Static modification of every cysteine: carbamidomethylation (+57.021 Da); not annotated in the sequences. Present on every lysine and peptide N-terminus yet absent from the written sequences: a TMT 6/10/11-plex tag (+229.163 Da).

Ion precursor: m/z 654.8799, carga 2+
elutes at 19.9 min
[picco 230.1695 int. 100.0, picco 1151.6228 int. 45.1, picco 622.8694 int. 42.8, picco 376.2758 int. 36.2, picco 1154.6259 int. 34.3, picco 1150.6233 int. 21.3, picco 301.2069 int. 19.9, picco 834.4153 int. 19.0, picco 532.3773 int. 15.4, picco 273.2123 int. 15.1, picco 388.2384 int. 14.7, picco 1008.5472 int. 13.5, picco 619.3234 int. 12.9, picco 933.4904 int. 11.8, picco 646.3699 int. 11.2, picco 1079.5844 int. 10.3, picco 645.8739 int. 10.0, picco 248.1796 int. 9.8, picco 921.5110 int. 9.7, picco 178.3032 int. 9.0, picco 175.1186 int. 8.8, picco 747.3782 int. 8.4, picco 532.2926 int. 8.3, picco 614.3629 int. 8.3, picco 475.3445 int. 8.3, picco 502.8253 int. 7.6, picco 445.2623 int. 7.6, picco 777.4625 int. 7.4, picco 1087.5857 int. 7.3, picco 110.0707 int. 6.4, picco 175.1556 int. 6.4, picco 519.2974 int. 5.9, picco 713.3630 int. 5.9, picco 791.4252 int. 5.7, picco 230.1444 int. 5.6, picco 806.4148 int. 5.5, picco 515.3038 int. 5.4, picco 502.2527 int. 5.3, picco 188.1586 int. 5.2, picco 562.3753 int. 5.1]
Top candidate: ASGSSAGSVK
Certainty: 99%
Other possibilities: -
Molecular formula: C49[13C]8H99N13[15N]2O19; Theoretical neutral mass: 1307.7451 Da; Mass error: +0.1 ppm; Cleavages seen: 8 of 9; Protein: FERM domain-containing protein 6 (Frmd6, Q8C0V9); Residues: 368-377
Fragment annotation: 230.1695: tag ion, 376.2758: y1, 301.2069: b1, 834.4153: b8, 273.2123: a1, 388.2384: b2, 1008.5472: y9, 619.3234: b5, 933.4904: b9, 646.3699: precursor-NH3^2, 645.8739: precursor-H2O^2, 921.5110: y8, 747.3782: b7, 532.2926: b4, 475.3445: y2, 445.2623: b3, 777.4625: y6, 806.4148: a8, 562.3753: y3

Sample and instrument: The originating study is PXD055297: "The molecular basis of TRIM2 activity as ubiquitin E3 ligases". Organisms in this study: Homo sapiens and Mus musculus. The sample: method: TMT isobaric labelling, high pH reversed-phase fractionation, nanoLC-MS/MS DDA; fraction: fraction 10. The digesting enzyme was trypsin. The experiment used HCD for fragmentation.